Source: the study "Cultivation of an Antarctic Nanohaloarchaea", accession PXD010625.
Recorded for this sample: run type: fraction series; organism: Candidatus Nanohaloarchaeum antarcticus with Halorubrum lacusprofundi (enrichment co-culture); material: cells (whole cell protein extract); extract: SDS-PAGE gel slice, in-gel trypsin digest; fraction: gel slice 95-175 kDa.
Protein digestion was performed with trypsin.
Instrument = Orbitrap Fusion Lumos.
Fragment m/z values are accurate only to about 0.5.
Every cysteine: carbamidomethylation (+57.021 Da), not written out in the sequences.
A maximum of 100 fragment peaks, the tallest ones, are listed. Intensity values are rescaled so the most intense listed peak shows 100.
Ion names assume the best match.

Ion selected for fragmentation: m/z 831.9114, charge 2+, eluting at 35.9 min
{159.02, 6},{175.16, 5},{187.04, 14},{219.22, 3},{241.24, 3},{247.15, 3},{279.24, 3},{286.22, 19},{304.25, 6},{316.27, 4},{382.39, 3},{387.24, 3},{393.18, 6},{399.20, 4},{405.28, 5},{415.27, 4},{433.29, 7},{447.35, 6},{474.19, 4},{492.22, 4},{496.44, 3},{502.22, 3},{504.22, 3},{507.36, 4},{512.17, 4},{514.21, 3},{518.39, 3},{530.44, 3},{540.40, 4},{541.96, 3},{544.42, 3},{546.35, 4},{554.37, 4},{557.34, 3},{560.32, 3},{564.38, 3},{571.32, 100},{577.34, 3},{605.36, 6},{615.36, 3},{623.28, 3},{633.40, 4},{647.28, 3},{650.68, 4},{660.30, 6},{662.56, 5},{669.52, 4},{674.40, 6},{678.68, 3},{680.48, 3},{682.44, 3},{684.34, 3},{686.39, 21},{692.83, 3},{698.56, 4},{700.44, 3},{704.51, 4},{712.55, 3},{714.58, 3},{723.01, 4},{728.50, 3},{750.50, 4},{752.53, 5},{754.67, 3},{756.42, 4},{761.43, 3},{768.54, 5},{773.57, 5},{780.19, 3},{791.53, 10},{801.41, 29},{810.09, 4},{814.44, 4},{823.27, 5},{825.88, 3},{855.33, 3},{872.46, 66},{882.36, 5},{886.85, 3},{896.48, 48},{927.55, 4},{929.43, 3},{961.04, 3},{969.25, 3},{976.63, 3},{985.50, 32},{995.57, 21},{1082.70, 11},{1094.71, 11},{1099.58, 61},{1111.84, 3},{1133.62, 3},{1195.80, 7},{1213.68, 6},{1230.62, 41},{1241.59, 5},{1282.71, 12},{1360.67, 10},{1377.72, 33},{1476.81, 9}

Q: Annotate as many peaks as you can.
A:
  175.16 y1
  187.04 b2
  286.22 b3
  304.25 y2
  405.28 a4
  415.27 b4-H2O
  433.29 b4
  546.35 b5-H2O
  554.37 y5-NH3
  564.38 b5
  571.32 y5
  660.30 b6-H2O
  686.39 y6
  791.53 b7
  801.41 y7
  872.46 y8
  985.50 y9
  1082.70 y10-NH3
  1099.58 y10
  1213.68 y11-NH3
  1230.62 y11
  1360.67 y12-NH3
  1377.72 y12
  1476.81 y13

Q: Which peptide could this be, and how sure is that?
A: SVVFMNLADDPAVER
Estimated probability: 99%

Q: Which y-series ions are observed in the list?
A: y1, y2, y5, y6, y7, y8, y9, y10, y11, y12 and y13.

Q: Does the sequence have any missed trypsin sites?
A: Zero.